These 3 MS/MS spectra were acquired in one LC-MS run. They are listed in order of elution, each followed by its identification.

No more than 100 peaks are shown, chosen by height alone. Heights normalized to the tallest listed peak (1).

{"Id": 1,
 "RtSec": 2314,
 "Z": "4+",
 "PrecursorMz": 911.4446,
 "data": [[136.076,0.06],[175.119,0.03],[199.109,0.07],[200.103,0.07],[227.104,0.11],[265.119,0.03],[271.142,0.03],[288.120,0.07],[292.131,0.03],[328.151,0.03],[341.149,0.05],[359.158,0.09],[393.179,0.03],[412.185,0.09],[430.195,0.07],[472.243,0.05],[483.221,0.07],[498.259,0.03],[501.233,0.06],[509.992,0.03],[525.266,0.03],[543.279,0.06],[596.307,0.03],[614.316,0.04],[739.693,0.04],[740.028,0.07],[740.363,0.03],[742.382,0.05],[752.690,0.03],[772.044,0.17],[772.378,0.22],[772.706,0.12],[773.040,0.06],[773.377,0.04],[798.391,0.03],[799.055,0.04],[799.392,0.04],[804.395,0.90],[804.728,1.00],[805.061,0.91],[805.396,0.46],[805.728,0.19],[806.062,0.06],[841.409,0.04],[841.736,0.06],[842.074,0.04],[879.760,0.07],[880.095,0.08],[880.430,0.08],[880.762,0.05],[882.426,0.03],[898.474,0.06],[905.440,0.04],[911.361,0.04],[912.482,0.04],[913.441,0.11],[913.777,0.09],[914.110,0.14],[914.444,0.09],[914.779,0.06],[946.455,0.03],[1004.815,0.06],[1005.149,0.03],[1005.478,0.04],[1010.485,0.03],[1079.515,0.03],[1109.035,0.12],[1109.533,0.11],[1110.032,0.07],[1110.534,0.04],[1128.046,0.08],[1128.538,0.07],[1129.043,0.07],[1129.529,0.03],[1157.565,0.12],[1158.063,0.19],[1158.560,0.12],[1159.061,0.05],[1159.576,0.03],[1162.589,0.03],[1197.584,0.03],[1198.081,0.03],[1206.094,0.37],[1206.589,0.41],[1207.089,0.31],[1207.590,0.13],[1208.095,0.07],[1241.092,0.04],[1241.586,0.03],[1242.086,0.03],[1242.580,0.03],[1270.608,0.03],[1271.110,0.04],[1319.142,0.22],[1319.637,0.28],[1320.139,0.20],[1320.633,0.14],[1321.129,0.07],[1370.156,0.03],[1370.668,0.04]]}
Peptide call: ISEAAAAQYTPEPPPTQQHFTSVEASESEEVRR, probability 0.99
PTMs: none | Source protein: Calpain small subunit 2 (CAPNS2, Q96L46) | Residues: 48-80
Annotated peaks: y21+++ isotope (804.728) | y21+++ 2nd isotope (805.061) | y21+++ (804.395) | y21+++ 3rd isotope (805.396) | y21++ isotope (1206.589) | y21++ (1206.094) | y21++ 2nd isotope (1207.089) | y23++ isotope (1319.637) | y23++ (1319.142) | y20+++ isotope (772.378) | y23++ 2nd isotope (1320.139) | y20++ isotope (1158.063) | y20+++ (772.044) | y23++ 3rd isotope (1320.633) | y24+++ 2nd isotope (914.110) | y21++ 3rd isotope (1207.590) | y20+++ 2nd isotope (772.706) | y20++ 2nd isotope (1158.560) | y20++ (1157.565) | y19++ (1109.035) | int. PE (227.104) | y24+++ (913.441) | y19++ isotope (1109.533) | y24+++ 3rd isotope (914.444) | y24+++ isotope (913.777) | int. SEAA (359.158) | y23+++ isotope (880.095) | y23+++ 2nd isotope (880.430) | y19++ 2nd isotope (1110.032) | int. TP (199.109) | int. SEA (288.120) | y23+++ (879.760) | y19+++ isotope (740.028) | int. AQ (200.103) | b6 (543.279) | y20+++ 3rd isotope (773.040) | imm. Y (136.076) | b5 (472.243) | y20++ 3rd isotope (1159.061) | y23+++ 3rd isotope (880.762) | b8 (742.382) | y19+++ (739.693) | b9 (905.440) | y19++ 3rd isotope (1110.534) | b26++ isotope (1370.668) | y22++ isotope (1271.110) | b7 (614.316) | y19+++ 2nd isotope (740.363) | b7-H2O (596.307) | int. AAQ (271.142) | y21-NH3++ (1197.584) | int. QYT (393.179) | int. YT (265.119) | b6-H2O (525.266) | int. TPE (328.151) | int. QY (292.131) | y21-NH3++ isotope (1198.081) | b26++ (1370.156) | y1 (175.119) | y26+++ (1010.485) | y22++ (1270.608)

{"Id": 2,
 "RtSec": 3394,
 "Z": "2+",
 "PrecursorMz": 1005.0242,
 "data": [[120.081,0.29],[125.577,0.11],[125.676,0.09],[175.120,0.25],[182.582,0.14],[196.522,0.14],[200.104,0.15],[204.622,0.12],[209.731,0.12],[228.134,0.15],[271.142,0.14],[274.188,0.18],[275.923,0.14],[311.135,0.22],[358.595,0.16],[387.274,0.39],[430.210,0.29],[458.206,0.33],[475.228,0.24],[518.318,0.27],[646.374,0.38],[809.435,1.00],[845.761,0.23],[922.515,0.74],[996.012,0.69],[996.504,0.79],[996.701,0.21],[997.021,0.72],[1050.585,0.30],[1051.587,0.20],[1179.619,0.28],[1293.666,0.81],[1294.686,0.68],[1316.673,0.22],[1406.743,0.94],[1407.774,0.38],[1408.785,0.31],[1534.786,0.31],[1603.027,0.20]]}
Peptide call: QAAGFQLNEQLYQMIVR, probability 0.99
PTMs: none | Source protein: Calpain small subunit 2 (CAPNS2, Q96L46) | Residues: 179-195
Annotated peaks: y6 (809.435) | y11 (1406.743) | y10 (1293.666) | y7 (922.515) | parent-H2O++ (996.012) | y3 (387.274) | y5 (646.374) | b5-NH3 (458.206) | y12 (1534.786) | y8 (1050.585) | imm. F (120.081) | y9 (1179.619) | y4 (518.318) | y1 (175.120) | b5 (475.228) | b4-NH3 (311.135) | y8 isotope (1051.587) | y2 (274.188) | b2 (200.104) | int. LN (228.134) | b3 (271.142)

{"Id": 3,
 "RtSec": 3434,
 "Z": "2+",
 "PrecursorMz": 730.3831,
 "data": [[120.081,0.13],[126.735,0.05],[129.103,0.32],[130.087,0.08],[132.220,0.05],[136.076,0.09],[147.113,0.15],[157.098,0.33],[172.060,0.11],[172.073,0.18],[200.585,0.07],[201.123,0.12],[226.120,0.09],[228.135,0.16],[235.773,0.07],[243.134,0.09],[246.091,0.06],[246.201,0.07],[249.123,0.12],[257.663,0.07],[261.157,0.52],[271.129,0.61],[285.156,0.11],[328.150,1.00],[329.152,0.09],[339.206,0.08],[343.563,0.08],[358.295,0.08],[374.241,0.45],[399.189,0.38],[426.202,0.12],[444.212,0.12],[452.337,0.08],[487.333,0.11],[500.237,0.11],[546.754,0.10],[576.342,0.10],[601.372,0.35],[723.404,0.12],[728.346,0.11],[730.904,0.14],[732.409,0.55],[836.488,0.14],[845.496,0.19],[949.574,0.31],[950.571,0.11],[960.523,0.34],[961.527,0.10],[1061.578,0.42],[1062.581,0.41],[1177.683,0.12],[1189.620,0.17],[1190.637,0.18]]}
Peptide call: (+42.01)-EVGATDLMNILNK, probability 0.99
PTMs: acetylation on the N-terminus | Source protein: Calpain small subunit 2 (CAPNS2, Q96L46) | Residues: 94-106
Annotated peaks: b3 (328.150) | b2 (271.129) | y6 (732.409) | y2 (261.157) | y3 (374.241) | y9 (1061.578) | y9 isotope (1062.581) | b4 (399.189) | y5 (601.372) | y8 (960.523) | int. VG (157.098) | y1-H2O (129.103) | y7 (845.496) | y11 (1189.620) | int. NI (228.135) | y1 (147.113) | b7 (728.346) | b5 (500.237) | y4 (487.333) | b1 (172.060) | y8 isotope (961.527) | b3 isotope (329.152) | a2 (243.134) | y1-NH3 (130.087) | int. MN (246.091)

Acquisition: Sample organism: Homo sapiens. Peptide fragmentation: HCD.